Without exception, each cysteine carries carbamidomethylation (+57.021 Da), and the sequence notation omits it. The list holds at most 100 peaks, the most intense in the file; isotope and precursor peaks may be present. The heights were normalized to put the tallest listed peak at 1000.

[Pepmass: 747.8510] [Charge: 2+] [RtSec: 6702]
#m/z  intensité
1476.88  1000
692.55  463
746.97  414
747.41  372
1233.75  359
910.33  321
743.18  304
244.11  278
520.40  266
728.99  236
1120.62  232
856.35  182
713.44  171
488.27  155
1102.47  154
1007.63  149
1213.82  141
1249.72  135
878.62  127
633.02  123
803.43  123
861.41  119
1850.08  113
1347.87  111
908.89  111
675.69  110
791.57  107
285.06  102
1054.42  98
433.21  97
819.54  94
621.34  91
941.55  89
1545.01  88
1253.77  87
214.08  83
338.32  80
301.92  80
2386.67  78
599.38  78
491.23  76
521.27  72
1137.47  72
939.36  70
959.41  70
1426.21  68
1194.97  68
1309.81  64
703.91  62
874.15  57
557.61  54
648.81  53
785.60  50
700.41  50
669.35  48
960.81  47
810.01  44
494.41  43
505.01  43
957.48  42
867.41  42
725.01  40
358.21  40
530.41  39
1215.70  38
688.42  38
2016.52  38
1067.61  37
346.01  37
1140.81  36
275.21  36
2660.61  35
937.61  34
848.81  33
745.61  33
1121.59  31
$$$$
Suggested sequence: WDGEESVATYIPK [99%]
Monoisotopic mass: 1493.7038 Da; Mass error: -10.9 ppm; Cleavages seen: 7 of 12; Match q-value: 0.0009; Protein: Thioesterase superfamily protein (dnl_52400, A0A975BCV5); Position in protein: 34-46
Peak identities:
y6: 692.55
b11-H2O: 1233.75
y2: 244.11
y4: 520.40
b10-H2O: 1120.62
b8-H2O: 856.35
b4: 488.27
y9: 1007.63
y8: 878.62
b7: 803.43
y7: 791.57
y5: 621.34
b5-H2O: 599.38
y4 iso1: 521.27
b9-H2O: 957.48
b10-H2O iso1: 1121.59

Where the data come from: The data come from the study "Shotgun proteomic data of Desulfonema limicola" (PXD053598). Derived from Desulfonema limicola str. Jadebusen. Proteogenomic study of substrate-dependent catabolic and regulatory networks in the sulfate-reducing family Desulfobacteraceae. This dataset covers shotgun proteomes (soluble fraction) of Desulfonema limicola grown anaerobically with different organic substrates, here butyrate and a fatty acid mix, in biological replicates. Sample conditions: strain: Jadebusen; material: cells; extract: whole-cell urea/thiourea lysate, tryptic in-solution digest (shotgun). The sample was digested using trypsin. Acquisition instrument: Bruker Daltonics amaZon series. Low-resolution MS/MS; allow 0.5 m/z on fragment masses.